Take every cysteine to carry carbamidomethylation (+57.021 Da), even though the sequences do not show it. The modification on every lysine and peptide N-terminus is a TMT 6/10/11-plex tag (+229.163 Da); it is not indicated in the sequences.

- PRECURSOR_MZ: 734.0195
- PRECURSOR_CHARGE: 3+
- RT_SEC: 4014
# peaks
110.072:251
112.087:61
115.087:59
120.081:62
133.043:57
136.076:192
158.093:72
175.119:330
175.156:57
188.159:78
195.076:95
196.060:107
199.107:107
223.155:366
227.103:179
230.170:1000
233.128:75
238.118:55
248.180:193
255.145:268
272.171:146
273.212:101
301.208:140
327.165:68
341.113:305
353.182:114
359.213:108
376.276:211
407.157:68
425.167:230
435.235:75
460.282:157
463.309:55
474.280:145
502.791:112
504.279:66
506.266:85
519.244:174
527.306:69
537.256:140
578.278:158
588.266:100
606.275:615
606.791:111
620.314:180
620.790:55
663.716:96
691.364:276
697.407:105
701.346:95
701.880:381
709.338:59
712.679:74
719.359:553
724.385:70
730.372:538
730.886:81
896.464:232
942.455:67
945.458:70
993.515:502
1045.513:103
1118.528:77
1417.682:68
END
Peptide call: ECSIPEM(ox)DPYLNAYPR (0.90)
PTMs: oxidation on M7
Chemical formula: C93[13C]4H147N22[15N]O31S2
Intensity explained: 50%
Neutral mass: 2199.037 Da
Peaks accounted for: 112.087 [R-NH3 immonium], 133.043 [C(cam) immonium], 136.076 [Y immonium], 158.093 [y1-NH3], 175.119 [y1], 230.170 [intact tag], 255.145 [y2-NH3], 272.171 [y2], 359.213 [b1], 435.235 [y3], 519.244 [b2], 578.278 [a3], 588.266 [b3-H2O], 606.275 [b3], 620.314 [y5], 691.364 [a4], 701.346 [b4-H2O], 712.679 [p-CH4SO 3+], 719.359 [b4], 896.464 [y7], 945.458 [b6], 993.515 [y8], 1417.682 [y12-CH4SO]

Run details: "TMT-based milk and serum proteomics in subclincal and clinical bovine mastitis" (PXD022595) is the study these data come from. Taxonomy: Bos taurus. Experimental condition: material: serum. Enzyme used for proteolysis: trypsin. The instrument was Q Exactive.